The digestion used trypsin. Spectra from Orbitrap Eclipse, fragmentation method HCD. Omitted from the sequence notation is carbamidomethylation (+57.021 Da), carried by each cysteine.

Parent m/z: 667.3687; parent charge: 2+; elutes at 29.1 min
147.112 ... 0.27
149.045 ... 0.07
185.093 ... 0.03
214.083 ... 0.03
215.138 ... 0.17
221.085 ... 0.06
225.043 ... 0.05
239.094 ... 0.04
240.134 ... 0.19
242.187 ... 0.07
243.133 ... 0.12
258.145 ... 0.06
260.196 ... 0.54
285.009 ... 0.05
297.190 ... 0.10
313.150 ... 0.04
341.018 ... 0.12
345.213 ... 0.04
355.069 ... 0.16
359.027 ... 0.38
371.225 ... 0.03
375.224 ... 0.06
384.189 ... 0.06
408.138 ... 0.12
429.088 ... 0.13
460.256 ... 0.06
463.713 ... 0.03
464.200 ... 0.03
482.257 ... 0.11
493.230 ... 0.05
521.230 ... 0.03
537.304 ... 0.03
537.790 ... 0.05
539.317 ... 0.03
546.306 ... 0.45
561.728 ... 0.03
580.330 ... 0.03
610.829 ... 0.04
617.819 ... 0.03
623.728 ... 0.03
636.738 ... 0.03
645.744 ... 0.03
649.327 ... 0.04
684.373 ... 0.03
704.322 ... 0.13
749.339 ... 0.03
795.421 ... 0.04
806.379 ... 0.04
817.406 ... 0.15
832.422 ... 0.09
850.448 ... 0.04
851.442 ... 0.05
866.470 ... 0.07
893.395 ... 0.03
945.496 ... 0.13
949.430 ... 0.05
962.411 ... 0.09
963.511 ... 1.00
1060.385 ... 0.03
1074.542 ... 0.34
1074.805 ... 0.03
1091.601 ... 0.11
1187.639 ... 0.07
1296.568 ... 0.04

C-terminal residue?
Lysine [K].

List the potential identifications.
1. LEKPAKYEDIK: 0.99

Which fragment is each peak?
y8 963.511, y2 260.196, y9²⁺ 546.306, b9 1074.542, y1 147.112, internal-EK-H2O 240.134, a2 215.138, internal-PAKYED 704.322, y8-H2O 945.496, internal-YED 408.138, b2 243.133, y9 1091.601, y8²⁺ 482.257, internal-KPA 297.190, y2-H2O 242.187, internal-PAKY 460.256, internal-EK 258.145, y3 375.224, y9-NH3²⁺ 537.790, y6 795.421, y10²⁺ 610.829, y9-H2O²⁺ 537.304, b5 539.317, b3 371.225